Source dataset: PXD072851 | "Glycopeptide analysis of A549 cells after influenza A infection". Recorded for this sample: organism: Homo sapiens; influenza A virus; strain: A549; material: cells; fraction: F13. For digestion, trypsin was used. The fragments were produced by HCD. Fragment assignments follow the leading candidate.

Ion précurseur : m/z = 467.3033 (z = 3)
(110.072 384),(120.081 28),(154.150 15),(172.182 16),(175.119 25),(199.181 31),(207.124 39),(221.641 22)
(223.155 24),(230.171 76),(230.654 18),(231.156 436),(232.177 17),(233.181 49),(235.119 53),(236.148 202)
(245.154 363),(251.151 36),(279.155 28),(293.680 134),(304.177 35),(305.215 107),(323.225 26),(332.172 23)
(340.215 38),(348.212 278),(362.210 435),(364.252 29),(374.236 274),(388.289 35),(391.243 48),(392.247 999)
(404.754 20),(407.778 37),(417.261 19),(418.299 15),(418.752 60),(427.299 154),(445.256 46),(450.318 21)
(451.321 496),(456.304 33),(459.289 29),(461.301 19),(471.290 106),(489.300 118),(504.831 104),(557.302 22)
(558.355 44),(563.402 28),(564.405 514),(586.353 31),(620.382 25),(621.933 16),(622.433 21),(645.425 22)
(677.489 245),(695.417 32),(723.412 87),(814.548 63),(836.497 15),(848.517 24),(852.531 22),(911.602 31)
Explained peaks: b1 392.247 | y2 564.405 | y1 451.321 | b4²⁺ 362.210 | Imm-H 110.072 | y3 677.489 | b2 489.300 | intact tag 305.215 | b2-H2O 471.290 | y6²⁺ 504.831 | b4 723.412 | y4 814.548 | b5²⁺ 418.752 | int PH 235.119 | int PPHL 445.256 | a3 558.355 | int PH-CO 207.124 | y4²⁺ 407.778 | int HL 251.151 | y5²⁺ 456.304 | a4 695.417 | y5 911.602 | b3 586.353 | a1 364.252 | int HL-CO 223.155 | int PPH 332.172 | prec-H2O³⁺ 461.301 | b5 836.497
Putative peptide: [TMTpro]-SPPHLIK[TMTpro] (prob. 99%)
Calculated mass: 1398.8844 Da | Intensity explained: 62% | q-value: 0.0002 | Precursor neutral mass: 1398.888 Da